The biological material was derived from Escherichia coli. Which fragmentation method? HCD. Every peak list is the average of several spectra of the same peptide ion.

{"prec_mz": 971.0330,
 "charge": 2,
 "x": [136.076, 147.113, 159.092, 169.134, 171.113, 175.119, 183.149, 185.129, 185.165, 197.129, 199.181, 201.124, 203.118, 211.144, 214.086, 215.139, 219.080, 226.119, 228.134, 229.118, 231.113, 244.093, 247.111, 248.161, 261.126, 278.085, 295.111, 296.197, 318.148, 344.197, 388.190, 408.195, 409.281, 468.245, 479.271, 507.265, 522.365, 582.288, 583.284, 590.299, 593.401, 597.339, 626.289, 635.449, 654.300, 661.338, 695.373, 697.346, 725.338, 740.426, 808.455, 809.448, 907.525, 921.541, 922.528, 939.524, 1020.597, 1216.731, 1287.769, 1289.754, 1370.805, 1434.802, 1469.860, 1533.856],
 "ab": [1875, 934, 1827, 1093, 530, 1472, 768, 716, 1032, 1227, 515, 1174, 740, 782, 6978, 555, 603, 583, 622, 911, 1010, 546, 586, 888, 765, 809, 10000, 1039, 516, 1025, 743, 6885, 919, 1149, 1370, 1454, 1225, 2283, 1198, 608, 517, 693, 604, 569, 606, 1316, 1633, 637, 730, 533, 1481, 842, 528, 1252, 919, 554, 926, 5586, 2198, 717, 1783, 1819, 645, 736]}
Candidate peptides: {"FM(+15.99)LVM(+15.99)APVVLLINGYTK": 0.99}
Mods: oxidation on M2 and oxidation on M5; Formula: C91H149N19O23S2; Explained intensity: 69%; Bonds covered: 12 of 16; Organism: Escherichia coli; Order not fixed by the main ion series: F1-M2, P7-V9, G14-Y15
Interpreted peaks:
- immonium Y, 136.076
- y1, 147.113
- internal PV-CO, 169.134
- internal PV, 197.129
- internal M(+15.99)A, 219.080
- internal IN, 228.134
- b2-CH4SO, 231.113
- internal VM(+15.99), 247.111
- y2, 248.161
- internal M(+15.99)L, 261.126
- b2, 295.111
- internal PVV, 296.197
- internal VM(+15.99)A, 318.148
- b3-CH4SO, 344.197
- b3, 408.195
- internal PVVL, 409.281
- y4, 468.245
- a4, 479.271
- b4, 507.265
- internal PVVLL, 522.365
- y5, 582.288
- y5 isotope, 583.284
- b5-CH4SO, 590.299
- internal PVVLLI, 635.449
- b5, 654.300
- b6-CH4SO, 661.338
- y6, 695.373
- a6, 697.346
- b6, 725.338
- y7, 808.455
- y7 isotope, 809.448
- y8, 921.541
- y11, 1216.731
- y12, 1287.769
- y13-CH4SO, 1370.805
- y13, 1434.802
- y14-CH4SO, 1469.860